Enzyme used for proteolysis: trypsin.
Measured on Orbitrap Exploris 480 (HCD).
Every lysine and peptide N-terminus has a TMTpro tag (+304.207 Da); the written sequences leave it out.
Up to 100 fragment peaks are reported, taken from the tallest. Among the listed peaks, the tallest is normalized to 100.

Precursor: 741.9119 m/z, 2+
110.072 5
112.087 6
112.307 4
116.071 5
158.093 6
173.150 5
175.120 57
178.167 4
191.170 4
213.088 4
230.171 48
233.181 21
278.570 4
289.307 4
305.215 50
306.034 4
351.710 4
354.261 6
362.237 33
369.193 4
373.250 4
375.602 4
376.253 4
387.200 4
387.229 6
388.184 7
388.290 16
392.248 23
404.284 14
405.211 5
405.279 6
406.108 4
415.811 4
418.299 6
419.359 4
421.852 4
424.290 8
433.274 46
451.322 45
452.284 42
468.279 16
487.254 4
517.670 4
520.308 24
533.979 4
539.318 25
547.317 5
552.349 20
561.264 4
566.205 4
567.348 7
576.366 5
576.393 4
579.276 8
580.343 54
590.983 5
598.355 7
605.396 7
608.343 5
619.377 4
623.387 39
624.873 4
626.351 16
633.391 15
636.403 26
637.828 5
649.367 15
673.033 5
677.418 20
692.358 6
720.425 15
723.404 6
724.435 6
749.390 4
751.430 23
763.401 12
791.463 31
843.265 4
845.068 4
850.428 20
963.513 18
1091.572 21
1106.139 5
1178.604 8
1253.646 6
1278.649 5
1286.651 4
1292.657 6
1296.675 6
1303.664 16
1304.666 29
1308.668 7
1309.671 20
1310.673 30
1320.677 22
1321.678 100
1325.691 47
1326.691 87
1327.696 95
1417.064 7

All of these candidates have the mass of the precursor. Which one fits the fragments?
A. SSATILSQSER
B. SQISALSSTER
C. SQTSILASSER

Which one? B, SQISALSSTER.

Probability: 99%
Peak labels: 112.09 Imm-R-NH3 | 158.09 y1-NH3 | 175.12 y1 | 305.22 whole tag | 387.20 y3-H2O | 388.18 y3-NH3 | 392.25 b1 | 405.21 y3 | 520.31 b2 | 561.26 y5-H2O | 579.28 y5 | 605.40 a3 | 633.39 b3 | 692.36 y6 | 720.43 b4 | 763.40 y7 | 791.46 b5 | 850.43 y8 | 963.51 y9 | 1091.57 y10